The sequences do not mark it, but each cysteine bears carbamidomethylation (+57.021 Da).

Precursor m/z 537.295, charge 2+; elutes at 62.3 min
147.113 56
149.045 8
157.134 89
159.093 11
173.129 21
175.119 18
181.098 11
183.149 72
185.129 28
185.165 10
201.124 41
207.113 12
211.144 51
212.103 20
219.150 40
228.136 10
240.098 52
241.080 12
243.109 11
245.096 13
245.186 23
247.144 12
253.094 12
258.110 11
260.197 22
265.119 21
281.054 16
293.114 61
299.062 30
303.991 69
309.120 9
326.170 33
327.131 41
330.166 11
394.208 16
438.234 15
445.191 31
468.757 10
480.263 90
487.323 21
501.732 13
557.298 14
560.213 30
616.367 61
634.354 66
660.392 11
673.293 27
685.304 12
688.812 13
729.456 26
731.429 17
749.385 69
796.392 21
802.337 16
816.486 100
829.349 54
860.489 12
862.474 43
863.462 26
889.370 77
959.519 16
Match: EQSLENLIK
Certainty: 99%
Modifications: none
Chemical formula: C46H80N12O17
Backbone bonds with an ion: 6 of 8
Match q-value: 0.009
Source protein: Diphthine methyl ester synthase (DPH5, Q5E982)
Taxon: Bos taurus
Precursor neutral mass: 1072.575 Da
Stretches of unproven order: E1-Q2, N6-L7
Matched peaks: 147.113 -> y(1); 240.098 -> b(2)-H2O; 241.080 -> b(2)-NH3; 258.110 -> b(2); 260.197 -> y(2); 327.131 -> b(3)-H2O; 330.166 -> int SLE; 487.323 -> y(4); 616.367 -> y(5); 729.456 -> y(6); 796.392 -> b(7)-H2O; 816.486 -> y(7)

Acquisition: Sample source (organism): Bos taurus. The study asks how a high versus moderate plane of nutrition from 2 to 12 weeks of age affects the proteome of the hypothalamic arcuate nucleus in dairy bull calves, in the context of earlier reproductive development. Arcuate nucleus tissue was collected at 12 weeks of age from calves in both diet groups and analysed by label-free proteomics, alongside miRNA and mRNA sequencing. Proteins were cut into peptides with trypsin. Recorded with HCD fragmentation (instrument: Q Exactive HF).